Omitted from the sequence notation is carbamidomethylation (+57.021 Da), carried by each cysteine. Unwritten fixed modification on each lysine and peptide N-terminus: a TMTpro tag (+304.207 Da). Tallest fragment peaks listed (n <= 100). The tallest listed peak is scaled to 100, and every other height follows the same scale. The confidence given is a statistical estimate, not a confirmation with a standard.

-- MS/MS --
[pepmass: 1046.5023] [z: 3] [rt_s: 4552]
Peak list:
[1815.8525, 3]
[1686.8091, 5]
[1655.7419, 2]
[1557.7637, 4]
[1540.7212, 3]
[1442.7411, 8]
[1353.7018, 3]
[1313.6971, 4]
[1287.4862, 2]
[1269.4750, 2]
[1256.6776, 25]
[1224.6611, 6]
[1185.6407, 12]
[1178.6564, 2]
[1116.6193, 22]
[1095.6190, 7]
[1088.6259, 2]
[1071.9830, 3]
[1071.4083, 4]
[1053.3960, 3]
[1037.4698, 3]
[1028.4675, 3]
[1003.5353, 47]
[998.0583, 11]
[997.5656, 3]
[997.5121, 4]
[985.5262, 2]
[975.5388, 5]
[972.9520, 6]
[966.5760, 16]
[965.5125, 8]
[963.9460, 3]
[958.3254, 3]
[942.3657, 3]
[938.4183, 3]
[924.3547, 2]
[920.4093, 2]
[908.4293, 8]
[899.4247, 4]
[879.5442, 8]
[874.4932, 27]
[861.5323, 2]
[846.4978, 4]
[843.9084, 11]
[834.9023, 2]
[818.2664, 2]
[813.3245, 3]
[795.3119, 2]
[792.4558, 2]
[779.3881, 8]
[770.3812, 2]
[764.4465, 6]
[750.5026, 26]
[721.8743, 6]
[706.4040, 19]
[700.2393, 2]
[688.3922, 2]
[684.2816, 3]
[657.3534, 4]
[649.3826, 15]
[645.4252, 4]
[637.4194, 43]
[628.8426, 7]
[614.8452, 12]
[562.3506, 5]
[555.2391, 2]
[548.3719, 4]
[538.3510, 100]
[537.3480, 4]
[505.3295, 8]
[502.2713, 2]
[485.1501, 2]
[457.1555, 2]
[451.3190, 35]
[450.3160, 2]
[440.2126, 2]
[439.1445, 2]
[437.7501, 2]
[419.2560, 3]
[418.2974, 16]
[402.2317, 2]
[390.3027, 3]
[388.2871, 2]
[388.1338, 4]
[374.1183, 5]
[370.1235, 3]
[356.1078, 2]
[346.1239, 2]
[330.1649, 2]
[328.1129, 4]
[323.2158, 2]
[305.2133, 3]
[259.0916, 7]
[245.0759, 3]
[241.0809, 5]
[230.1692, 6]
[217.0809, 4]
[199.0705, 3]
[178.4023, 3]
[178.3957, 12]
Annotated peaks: {"int. ES-H2O": 199.0705, "int. ES": 217.0809, "int. EE-H2O": 241.0809, "int. ED": 245.0759, "int. EE": 259.0916, "cleaved tag": 305.2133, "int. EES-H2O": 328.1129, "int. SEL": 330.1649, "int. EES": 346.1239, "int. EDE-H2O": 356.1078, "int. EEE-H2O": 370.1235, "int. EDE": 374.1183, "int. EEE": 388.1338, "a(1)": 390.3027, "b(1)": 418.2974, "y(1)": 451.3190, "b(2)": 505.3295, "y(2)": 538.3510, "b(3)": 562.3506, "y(3)": 637.4194, "b(4)": 649.3826, "b(5)-H2O": 688.3922, "b(5)": 706.4040, "y(4)": 750.5026, "a(7)": 846.4978, "y(5)-H2O": 861.5323, "b(7)": 874.4932, "y(5)": 879.5442, "y(6)": 966.5760, "a(8)": 975.5388, "b(8)-H2O": 985.5262, "b(8)": 1003.5353, "a(9)": 1088.6259, "y(7)": 1095.6190, "b(9)": 1116.6193, "b(10)-H3PO4": 1185.6407, "y(8)": 1224.6611, "b(11)-H3PO4": 1256.6776, "b(12)-H3PO4": 1313.6971, "y(9)": 1353.7018, "b(13)-H3PO4": 1442.7411, "b(13)": 1540.7212, "b(14)-H3PO4": 1557.7637, "b(14)": 1655.7419, "b(15)-H3PO4": 1686.8091, "b(16)-H3PO4": 1815.8525}
Top candidate: LSGSGPAELS[+79.9663]AGEDEEEESELVSK
Probability correct: 0.99
Calculated mass: 3136.4834 Da; Precursor neutral mass: 3136.485 Da; Order not shown by the fragments: P6-A7, S10-E13

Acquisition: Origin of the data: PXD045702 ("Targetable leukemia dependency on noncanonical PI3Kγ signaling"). Sample: Homo sapiens. Urea lysis, reduction/alkylation, LysC/trypsin digestion, TMTpro-18plex labelling, Fe-NTA phosphopeptide enrichment (mini-phos), StageTip desalting; nanoLC on Accucore C18 column, Orbitrap Fusion Lumos with FAIMSpro, high-resolution MS2. Sample conditions: extract: phosphopeptide enrichment (Fe-NTA). The sample was digested using trypsin. Fragmentation was carried out by HCD, with Orbitrap Fusion Lumos as the instrument.